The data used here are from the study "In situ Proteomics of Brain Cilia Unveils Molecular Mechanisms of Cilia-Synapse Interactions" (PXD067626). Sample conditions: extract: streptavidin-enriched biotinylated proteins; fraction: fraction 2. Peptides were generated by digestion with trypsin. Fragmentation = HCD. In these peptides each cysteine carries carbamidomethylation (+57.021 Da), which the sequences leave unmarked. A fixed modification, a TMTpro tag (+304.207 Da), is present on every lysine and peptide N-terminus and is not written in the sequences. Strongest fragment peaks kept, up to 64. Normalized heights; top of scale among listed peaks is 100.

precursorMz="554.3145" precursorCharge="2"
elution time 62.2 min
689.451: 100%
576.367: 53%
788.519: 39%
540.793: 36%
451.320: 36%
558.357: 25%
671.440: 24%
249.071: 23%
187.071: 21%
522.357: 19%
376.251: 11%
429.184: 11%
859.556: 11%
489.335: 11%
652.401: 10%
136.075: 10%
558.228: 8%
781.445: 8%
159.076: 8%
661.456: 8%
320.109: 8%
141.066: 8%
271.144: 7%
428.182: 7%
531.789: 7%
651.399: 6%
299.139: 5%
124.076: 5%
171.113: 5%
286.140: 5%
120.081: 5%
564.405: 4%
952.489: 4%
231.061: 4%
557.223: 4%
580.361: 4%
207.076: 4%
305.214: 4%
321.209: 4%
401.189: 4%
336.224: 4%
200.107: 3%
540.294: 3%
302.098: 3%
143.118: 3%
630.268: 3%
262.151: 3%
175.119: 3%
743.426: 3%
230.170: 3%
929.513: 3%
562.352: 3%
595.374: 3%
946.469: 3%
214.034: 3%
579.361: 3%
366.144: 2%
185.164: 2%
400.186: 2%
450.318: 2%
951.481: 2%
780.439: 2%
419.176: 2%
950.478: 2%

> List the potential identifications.
ALSIVADD - 0.99

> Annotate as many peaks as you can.
143.118: int. VA-CO | 159.076: int. AD-CO | 171.113: int. VA | 187.071: int. AD | 231.061: y2-H2O | 249.071: y2 | 286.140: int. VAD | 302.098: y3-H2O | 305.214: intact tag | 320.109: y3 | 376.251: b1 | 419.176: y4 | 489.335: b2 | 558.357: b3-H2O | 576.367: b3 | 661.456: a4 | 671.440: b4-H2O | 689.451: b4 | 788.519: b5 | 859.556: b6

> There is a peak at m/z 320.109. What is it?
Ion: y3. m/z: 320.109. Corresponds to the last 3 residues (ADD), charge 1+.

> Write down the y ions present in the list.
y2, y3 and y4.

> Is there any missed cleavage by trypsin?
Zero.

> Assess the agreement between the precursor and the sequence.
0.0 ppm, based on a calculated m/z of 554.3145.